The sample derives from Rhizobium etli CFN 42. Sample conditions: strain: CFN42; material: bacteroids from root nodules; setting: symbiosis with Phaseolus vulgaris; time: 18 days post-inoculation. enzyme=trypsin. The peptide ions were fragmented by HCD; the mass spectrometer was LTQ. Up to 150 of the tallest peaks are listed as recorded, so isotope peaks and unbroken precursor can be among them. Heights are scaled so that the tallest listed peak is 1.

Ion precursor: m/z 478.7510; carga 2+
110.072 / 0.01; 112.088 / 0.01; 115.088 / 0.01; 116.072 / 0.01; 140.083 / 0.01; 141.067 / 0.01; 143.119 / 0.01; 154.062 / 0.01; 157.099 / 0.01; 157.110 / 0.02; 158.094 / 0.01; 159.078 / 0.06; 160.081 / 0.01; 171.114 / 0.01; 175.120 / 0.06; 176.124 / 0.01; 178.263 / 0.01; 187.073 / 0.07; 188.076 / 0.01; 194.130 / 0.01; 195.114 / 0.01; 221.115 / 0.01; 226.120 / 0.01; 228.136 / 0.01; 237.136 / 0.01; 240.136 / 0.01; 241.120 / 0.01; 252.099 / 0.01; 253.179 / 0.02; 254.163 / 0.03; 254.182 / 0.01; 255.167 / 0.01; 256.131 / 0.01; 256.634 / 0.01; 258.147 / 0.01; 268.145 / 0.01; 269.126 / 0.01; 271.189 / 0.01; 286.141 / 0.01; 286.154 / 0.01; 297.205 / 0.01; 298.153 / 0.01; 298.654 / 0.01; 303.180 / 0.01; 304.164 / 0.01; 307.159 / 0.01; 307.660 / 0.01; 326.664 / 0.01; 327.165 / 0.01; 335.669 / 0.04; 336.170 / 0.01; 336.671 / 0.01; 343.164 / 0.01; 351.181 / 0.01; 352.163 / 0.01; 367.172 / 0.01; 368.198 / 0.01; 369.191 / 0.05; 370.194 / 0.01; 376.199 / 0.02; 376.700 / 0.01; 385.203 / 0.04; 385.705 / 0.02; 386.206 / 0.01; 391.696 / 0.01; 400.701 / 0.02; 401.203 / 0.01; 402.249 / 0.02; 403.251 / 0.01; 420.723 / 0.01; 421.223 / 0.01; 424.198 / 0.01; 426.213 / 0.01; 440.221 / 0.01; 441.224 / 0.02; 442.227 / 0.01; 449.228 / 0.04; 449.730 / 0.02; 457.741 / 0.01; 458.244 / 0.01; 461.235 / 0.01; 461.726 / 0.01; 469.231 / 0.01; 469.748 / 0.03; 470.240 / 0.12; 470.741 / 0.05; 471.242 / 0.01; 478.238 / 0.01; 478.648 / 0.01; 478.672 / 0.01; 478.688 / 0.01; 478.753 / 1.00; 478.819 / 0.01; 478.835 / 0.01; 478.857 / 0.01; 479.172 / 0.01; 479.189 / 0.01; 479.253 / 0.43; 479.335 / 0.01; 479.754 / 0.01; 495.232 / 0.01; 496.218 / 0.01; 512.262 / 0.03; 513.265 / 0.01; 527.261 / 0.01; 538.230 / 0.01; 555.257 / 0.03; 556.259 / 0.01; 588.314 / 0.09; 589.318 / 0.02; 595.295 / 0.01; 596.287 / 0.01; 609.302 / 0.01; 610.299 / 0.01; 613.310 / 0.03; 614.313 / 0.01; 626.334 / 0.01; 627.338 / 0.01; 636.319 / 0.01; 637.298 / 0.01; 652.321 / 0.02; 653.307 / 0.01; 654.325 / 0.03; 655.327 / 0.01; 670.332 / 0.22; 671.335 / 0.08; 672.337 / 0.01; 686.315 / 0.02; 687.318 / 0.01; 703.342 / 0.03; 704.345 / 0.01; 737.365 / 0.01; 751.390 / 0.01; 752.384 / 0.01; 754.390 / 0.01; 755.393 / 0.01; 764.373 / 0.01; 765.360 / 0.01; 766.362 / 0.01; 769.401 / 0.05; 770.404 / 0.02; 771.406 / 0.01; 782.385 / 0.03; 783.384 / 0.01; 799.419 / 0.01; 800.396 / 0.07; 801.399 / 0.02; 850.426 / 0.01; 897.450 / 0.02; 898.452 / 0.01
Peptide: RPDGEVQR 0.99
Mods: none; Monoisotopic mass: 955.4835 Da; Precursor mass error: +4.1 ppm; Explained intensity: 54%; Cleavages seen: 7 of 7; Protein's organism: Rhizobium etli; Neutral mass: 955.487 Da; Residues the ladder does not order: none
Peak labels: 175.120 (y1) | 303.180 (y2) | 402.249 (y3) | 588.314 (y5) | 703.342 (y6) | 800.396 (y7) | 400.701 (y7²⁺) | 254.163 (b2) | 369.191 (b3) | 426.213 (b4) | 555.257 (b5) | 654.325 (b6) | 782.385 (b7) | 391.696 (b7²⁺) | 157.110 (y1-H2O) | 158.094 (y1-NH3) | 286.154 (y2-NH3) | 686.315 (y6-NH3) | 237.136 (b2-NH3) | 351.181 (b3-H2O) | 352.163 (b3-NH3) | 538.230 (b5-NH3) | 269.126 (b5-H2O²⁺) | 636.319 (b6-H2O) | 637.298 (b6-NH3) | 764.373 (b7-H2O) | 765.360 (b7-NH3) | 527.261 (a5) | 626.334 (a6) | 754.390 (a7) | 469.748 (precursor-H2O²⁺) | 470.240 (precursor-NH3²⁺) | 478.753 (precursor²⁺) | 228.136 (VQ internal) | 112.088 (imm R-NH3) | 176.124 (y1 M+1) | 255.167 (b2 M+1) | 370.194 (b3 M+1) | 401.203 (y7²⁺ M+1) | 403.251 (y3 M+1) | 470.741 (precursor-NH3²⁺ M+1) | 471.242 (precursor-NH3²⁺ M+2) | 556.259 (b5 M+1) | 589.318 (y5 M+1) | 627.338 (a6 M+1) | 655.327 (b6 M+1) | 687.318 (y6-NH3 M+1) | 704.345 (y6 M+1) | 755.393 (a7 M+1) | 766.362 (b7-NH3 M+1) | 783.384 (b7 M+1) | 801.399 (y7 M+1)
Another precursor seems to contribute: DAVGTAHER, charge 2, m/z 478.24; its peaks: 187.073 (b2) | 286.141 (b3) | 304.164 (y2) | 343.164 (b4) | 441.224 (y3) | 512.262 (y4) | 613.310 (y5) | 670.332 (y6) | 769.401 (y7)